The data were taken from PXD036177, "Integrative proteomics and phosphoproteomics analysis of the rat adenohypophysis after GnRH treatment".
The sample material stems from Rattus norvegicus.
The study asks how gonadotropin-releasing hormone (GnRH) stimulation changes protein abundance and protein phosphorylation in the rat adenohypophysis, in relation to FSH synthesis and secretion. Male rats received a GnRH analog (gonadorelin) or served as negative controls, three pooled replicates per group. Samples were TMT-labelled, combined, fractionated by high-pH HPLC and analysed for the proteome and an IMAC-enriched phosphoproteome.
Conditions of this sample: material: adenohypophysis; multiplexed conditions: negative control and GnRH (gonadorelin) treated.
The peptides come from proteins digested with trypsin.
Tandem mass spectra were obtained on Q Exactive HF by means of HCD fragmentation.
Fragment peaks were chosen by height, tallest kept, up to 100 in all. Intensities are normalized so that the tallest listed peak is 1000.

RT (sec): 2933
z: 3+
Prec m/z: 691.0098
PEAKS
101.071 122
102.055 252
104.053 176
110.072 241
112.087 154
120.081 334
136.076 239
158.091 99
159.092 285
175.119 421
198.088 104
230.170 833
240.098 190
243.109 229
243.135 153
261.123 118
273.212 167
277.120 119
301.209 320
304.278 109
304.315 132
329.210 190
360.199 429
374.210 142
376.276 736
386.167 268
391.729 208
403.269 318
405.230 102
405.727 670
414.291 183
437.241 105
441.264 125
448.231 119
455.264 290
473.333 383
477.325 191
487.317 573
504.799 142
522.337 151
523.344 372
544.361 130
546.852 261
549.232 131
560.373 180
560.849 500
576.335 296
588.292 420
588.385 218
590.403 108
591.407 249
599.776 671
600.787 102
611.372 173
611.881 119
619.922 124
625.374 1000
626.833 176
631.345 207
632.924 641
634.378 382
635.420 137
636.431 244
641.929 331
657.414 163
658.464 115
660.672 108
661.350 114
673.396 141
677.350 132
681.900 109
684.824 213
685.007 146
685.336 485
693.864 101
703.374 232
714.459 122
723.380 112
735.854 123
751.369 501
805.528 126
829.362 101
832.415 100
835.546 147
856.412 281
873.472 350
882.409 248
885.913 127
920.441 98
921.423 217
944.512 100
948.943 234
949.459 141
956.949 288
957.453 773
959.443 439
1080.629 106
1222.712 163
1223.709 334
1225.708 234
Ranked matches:
  (+229.16)-ALGC(+57.02)LEASWETIEQGR, carrying a sodium ion in place of a proton (+21.982 Da) at an undetermined site: high
Precursor neutral mass: 2070.008 Da
Fragment assignments: 101.071 immonium Q | 102.055 immonium E | 112.087 immonium R-NH3 | 158.091 y1-NH3 | 159.092 immonium W | 175.119 y1 | 230.170 intact tag | 273.212 a1 | 301.209 b1 | 360.199 y3 | 414.291 b2 | 599.776 y10++ | 631.345 b4 | 685.007 parent-H2O+++ | 685.336 parent-NH3+++ | 703.374 y6 | 829.362 y14++ | 873.472 b6 | 885.913 y15++ | 944.512 b7